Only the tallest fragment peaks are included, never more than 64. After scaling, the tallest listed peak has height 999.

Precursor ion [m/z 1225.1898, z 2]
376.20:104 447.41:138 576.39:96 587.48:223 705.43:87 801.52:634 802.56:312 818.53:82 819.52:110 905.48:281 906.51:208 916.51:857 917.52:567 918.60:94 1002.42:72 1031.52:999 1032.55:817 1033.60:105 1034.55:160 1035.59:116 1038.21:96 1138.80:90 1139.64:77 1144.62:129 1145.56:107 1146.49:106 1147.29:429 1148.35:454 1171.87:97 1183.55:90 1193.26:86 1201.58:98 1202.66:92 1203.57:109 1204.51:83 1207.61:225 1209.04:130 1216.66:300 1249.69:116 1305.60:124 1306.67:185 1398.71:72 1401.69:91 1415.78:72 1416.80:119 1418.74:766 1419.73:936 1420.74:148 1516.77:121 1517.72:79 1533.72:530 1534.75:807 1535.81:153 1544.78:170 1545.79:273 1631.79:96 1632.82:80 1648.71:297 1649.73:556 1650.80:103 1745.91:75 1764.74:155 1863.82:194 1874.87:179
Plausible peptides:
  (+229.16)-K(+229.16)VDDDLGTIESLEEAK(+229.16) [99%]
Mods: a TMT 6/10/11-plex tag on the N-terminus, a TMT 6/10/11-plex tag on K1 and a TMT 6/10/11-plex tag on K16; Monoisotopic mass: 2448.3568 Da; Precursor mass error: +3.4 ppm; Cleavages seen: 13 of 15; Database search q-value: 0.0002; Protein match: Myosin-10 (Myh10, Q61879); Residues: 1379-1394; Organism: Mus musculus
Peak assignments:
  376.20 y1
  447.41 y2
  576.39 y3
  705.43 y4
  818.53 y5
  905.48 y6
  1034.55 y7
  1305.60 y10
  1418.74 y11
  1533.72 y12
  1648.71 y13
  587.48 b1
  801.52 b3
  916.51 b4
  1031.52 b5
  1144.62 b6
  1201.58 b7
  1415.78 b9
  1544.78 b10
  1002.42 b14++
  1401.69 y11-NH3
  1745.91 y14-H2O
  1183.55 b7-H2O
  1398.71 b9-NH3
  1516.77 y12-NH3 or a10
  1631.79 b11 or y13-NH3
  802.56 b3 isotope
  906.51 y6 isotope
  917.52 b4 isotope
  1032.55 b5 isotope
  1035.59 y7 isotope
  1145.56 b6 isotope
  1202.66 b7 isotope

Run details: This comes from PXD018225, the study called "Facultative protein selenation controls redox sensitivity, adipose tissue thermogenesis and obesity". Biological source: Mus musculus. Cleavage enzyme: trypsin. The instrument in this experiment was LTQ Orbitrap Velos; ions were fragmented by CID. Fragment m/z values are accurate only to about 0.5.